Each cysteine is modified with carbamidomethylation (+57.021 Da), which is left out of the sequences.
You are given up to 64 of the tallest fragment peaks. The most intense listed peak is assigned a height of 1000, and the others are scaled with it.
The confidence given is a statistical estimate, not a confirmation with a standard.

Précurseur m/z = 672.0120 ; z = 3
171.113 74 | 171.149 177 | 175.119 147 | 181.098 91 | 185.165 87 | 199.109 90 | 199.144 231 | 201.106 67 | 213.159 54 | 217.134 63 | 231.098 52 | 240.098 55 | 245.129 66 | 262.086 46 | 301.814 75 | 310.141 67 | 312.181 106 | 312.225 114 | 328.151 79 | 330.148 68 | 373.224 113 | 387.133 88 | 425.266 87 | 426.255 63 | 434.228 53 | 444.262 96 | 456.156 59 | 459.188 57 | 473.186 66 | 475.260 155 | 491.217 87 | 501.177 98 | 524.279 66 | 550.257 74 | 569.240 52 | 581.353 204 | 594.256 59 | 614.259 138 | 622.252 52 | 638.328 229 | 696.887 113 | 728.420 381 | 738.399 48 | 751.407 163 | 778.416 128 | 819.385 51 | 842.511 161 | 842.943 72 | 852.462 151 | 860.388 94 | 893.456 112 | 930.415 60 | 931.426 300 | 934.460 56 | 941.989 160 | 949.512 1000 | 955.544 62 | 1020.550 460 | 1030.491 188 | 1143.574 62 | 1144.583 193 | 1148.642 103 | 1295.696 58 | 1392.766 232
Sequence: MPTEYPFKAPTINFTTR (almost certain)
Chemical formula: C93H140N22O26S | Protein: E2 ubiquitin-conjugating enzyme (SMACR_01081, A0A8S8ZKF3) | Species: Sordaria macrospora | Order not shown by the fragments: F14-T16
Assigned peaks:
* 171.113 = int. PT-CO
* 175.119 = y_1
* 181.098 = int. PT-H2O
* 199.109 = int. PT
* 201.106 = a_2
* 217.134 = int. PF-CO
* 231.098 = int. TE
* 245.129 = int. PF
* 310.141 = int. PTE-H2O
* 328.151 = int. PTE
* 330.148 = b_3
* 373.224 = int. PFK
* 444.262 = int. PFKA
* 459.188 = b_4
* 475.260 = y_8++
* 491.217 = int. PTEY
* 524.279 = y_4
* 594.256 = a_5
* 622.252 = b_5
* 638.328 = y_5
* 696.887 = y_12++
* 751.407 = y_6
* 778.416 = y_13++
* 842.943 = y_14++
* 852.462 = y_7
* 893.456 = y_15++
* 941.989 = y_16++
* 949.512 = y_8
* 1020.550 = y_9
* 1148.642 = y_10
* 1295.696 = y_11
* 1392.766 = y_12

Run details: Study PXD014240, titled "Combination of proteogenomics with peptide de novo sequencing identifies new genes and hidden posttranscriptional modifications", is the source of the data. The sample material stems from Sordaria macrospora. The sample: strain: R19027 (wild type); genotype: wild type; genome: PRJNA391581; material: mycelium; time: 7 days; medium: BMM liquid medium; method: trypsin digestion, pH 8. The protease used was trypsin.